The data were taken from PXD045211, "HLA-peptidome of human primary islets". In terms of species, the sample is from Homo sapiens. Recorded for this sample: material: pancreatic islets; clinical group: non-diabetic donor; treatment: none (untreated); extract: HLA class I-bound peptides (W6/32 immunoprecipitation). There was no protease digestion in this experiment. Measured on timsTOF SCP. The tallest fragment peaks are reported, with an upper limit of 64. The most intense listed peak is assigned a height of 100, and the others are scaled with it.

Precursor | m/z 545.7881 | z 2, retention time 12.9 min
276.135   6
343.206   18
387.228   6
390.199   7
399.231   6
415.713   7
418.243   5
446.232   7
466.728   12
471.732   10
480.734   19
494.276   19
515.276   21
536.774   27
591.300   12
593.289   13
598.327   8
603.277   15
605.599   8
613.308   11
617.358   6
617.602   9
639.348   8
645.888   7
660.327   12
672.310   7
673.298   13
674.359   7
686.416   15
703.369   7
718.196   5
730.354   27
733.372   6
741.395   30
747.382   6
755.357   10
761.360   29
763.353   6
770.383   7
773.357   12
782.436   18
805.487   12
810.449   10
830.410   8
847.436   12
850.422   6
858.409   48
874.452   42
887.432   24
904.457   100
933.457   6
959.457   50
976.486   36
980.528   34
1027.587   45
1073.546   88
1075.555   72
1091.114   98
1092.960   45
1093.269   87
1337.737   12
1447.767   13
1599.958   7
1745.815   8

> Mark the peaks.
[(613.308, "y5"), (741.395, "y6 +K"), (904.457, "y7 +Y"), (593.289, "b5"), (730.354, "b6 +H"), (858.409, "b7 +Q"), (959.457, "b8 +T"), (343.206, "y3-H2O"), (887.432, "y7-NH3"), (471.732, "b8-NH3(2+)"), (830.410, "a7"), (536.774, "prec-H2O(2+)")]

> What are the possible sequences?
* SVYKDHQTI (prob. 99%)

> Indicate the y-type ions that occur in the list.
y5, y6 and y7.

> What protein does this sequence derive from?
DNA replication licensing factor MCM3 (MCM3, P25205), residues 191 to 199.

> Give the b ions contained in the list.
b5, b6, b7 and b8.

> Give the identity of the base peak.
Ion y7 is the peak at m/z 904.457: the last 7 residues (YKDHQTI), charge 1+.